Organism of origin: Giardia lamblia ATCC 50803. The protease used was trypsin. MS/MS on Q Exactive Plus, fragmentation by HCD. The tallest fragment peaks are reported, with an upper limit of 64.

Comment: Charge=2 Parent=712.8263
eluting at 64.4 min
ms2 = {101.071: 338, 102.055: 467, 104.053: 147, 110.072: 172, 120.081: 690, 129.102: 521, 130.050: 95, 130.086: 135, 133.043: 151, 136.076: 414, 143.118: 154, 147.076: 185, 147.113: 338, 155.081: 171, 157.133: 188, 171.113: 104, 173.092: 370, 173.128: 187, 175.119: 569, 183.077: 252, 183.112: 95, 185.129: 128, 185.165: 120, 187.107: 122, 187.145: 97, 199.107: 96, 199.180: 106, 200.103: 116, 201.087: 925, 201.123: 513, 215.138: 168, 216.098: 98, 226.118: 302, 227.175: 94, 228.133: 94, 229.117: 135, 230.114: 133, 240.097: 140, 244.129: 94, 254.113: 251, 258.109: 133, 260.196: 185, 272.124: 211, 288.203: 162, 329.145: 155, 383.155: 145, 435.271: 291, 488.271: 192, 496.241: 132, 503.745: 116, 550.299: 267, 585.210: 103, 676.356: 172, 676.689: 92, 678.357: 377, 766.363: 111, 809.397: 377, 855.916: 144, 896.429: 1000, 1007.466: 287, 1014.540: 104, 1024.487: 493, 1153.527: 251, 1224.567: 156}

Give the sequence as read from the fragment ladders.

Precursor m/z 712.8263, charge 2+, neutral mass 1423.638 Da.

y ions, from the C-terminus, starting at water plus a proton (19.018):
y1 175.119: +156.101 = R
y2 288.203: +113.084 = L/I
y3 435.271: +147.068 = F
y4 550.299: +115.028 = D
y5 678.357: +128.058 = Q
y6 809.397: +131.040 = M
y7 896.429: +87.032 = S
y8 1024.487: +128.058 = Q
y9 1153.527: +129.040 = E
y10 1224.567: +71.040 = A
Remaining mass between the last y ion and MH+: 200.08 = perhaps A + E (order unknown)

b series (read from the N-terminus; start 1.007, a proton):
b2 201.087: +200.080 = perhaps A + E (order unknown)
b3 272.124: +71.037 = A

The steps fix [200.080 Da]AEQSMQDFLR, where a mass stands for residues that they leave open. Any L could be I.

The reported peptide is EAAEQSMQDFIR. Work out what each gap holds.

200.080 Da is EA, whose residues add up to 200.080.
Whole peptide: calculated 1423.640 Da, measured 1423.638.

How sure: 99%
Annotation:
Q immonium: 101.071
a1: 102.055
M immonium: 104.053
F immonium: 120.081
a2: 173.092
y1: 175.119
b2-18: 183.077
b2: 201.087
int QS: 216.098
int EQ-28: 230.114
int EQ-18: 240.097
a3: 244.129
b3-18: 254.113
int EQ: 258.109
b3: 272.124
y2: 288.203
int AEQ: 329.145
b4-18: 383.155
y3: 435.271
y8-18^2+: 503.745
y4: 550.299
y5: 678.357
y6: 809.397
y7: 896.429
y8-17: 1007.466
y8: 1024.487
y9: 1153.527
y10: 1224.567